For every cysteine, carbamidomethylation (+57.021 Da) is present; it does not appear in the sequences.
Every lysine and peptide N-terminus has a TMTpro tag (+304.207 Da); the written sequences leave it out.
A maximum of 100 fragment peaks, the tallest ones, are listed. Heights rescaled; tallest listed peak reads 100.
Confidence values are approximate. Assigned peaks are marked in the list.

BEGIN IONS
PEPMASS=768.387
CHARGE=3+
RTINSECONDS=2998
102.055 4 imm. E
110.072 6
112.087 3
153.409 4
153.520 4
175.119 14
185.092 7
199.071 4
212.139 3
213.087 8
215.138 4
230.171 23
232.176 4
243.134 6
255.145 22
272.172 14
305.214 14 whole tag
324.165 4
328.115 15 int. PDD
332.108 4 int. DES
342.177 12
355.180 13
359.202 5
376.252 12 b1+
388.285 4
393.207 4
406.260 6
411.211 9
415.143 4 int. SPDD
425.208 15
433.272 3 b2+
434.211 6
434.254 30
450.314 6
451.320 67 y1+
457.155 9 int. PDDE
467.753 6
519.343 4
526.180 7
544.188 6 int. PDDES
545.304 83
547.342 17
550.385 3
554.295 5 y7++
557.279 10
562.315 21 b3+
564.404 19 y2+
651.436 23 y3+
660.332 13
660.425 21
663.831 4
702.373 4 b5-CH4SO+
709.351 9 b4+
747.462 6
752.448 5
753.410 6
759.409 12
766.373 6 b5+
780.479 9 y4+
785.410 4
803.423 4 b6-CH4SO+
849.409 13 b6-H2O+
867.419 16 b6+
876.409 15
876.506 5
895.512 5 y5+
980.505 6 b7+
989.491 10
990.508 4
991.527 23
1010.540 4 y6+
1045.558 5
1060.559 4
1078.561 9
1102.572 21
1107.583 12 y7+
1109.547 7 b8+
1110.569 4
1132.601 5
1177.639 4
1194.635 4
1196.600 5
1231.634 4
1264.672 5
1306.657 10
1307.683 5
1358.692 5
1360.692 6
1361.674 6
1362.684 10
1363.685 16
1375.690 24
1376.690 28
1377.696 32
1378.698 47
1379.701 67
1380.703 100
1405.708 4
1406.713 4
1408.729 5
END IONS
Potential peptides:
- AGEM[+15.9949]GTLESPDDESIK | secure
Modifications: oxidation on M4; Backbone bonds with an ion: 15 of 15; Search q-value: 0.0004; Residues whose order the peaks leave open: none
Probably co-isolated: ELISEDSVSPR/2 at m/z 768.42, with 175.12 is y1+; 272.17 is y2+; 359.20 is y3+; 545.30 is y5+; 547.34 is b2+; 660.33 is y6+; 660.43 is b3+; 747.46 is b4+; 876.41 is y8+; 876.51 is b5+; 989.49 is y9+; 991.53 is b6+; 1078.56 is b7+; 1102.57 is y10+

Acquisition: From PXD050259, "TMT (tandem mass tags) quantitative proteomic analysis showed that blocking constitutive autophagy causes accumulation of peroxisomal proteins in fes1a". organism=Arabidopsis thaliana. Sample details: material: seedlings; medium: MS solid medium. Cleavage enzyme: trypsin. Setup: Q Exactive HF, HCD.